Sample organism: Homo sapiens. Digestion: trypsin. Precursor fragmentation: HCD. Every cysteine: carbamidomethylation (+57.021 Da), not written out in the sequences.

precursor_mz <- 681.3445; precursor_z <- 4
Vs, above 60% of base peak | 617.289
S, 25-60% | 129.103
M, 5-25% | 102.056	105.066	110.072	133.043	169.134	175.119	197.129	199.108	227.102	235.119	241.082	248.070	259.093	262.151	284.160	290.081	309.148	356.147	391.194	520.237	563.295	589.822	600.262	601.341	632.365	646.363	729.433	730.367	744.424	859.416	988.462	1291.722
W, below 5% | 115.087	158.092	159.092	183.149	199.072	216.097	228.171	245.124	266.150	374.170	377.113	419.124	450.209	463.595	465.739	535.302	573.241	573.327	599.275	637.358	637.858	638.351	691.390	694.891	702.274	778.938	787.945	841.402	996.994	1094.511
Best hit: KVEMLKPHSQIPVSCEELPEESR
Confidence in the match: very strong
PTMs: only the fixed ones | Formula: C116H192N32O39S2 | Mass error: +0.8 ppm | Backbone bonds with an ion: 16 of 22 | Protein's organism: Homo sapiens | Observed mass: 2721.349 Da | Residues whose order the peaks leave open: K1-V2, E3-L5, P7-Q10
Fragment assignments: {"102.056": "imm. E", "110.072": "imm. H", "133.043": "imm. C(cam)", "158.092": "y1-NH3", "169.134": "int PV-CO", "175.119": "y1", "197.129": "int PV", "199.108": "int PE-CO", "216.097": "int SQ", "227.102": "int PE", "228.171": "b2", "235.119": "int PH", "241.082": "int EE-H2O", "245.124": "y2-NH3", "248.070": "int SC", "259.093": "int EE", "262.151": "y2", "266.150": "int PVS-H2O", "284.160": "int PVS", "290.081": "int CE", "309.148": "y5++", "356.147": "int PEE", "374.170": "y3-NH3", "377.113": "int SCE", "391.194": "y3", "419.124": "int CEE", "450.209": "int PHSQ", "463.595": "b12+++", "520.237": "y4", "563.295": "int PHSQI", "589.822": "b10++", "599.275": "y5-H2O", "600.262": "y5-NH3", "601.341": "b5", "617.289": "y5", "637.358": "b11-H2O++", "637.858": "b11-H2O++ isotope", "646.363": "b11++", "694.891": "b12++", "702.274": "int PVSCEE", "729.433": "b6", "730.367": "y6", "744.424": "b13++", "778.938": "b14-H2O++", "787.945": "b14++", "841.402": "y7-H2O", "859.416": "y7", "988.462": "y8", "996.994": "b17++", "1291.722": "b11"}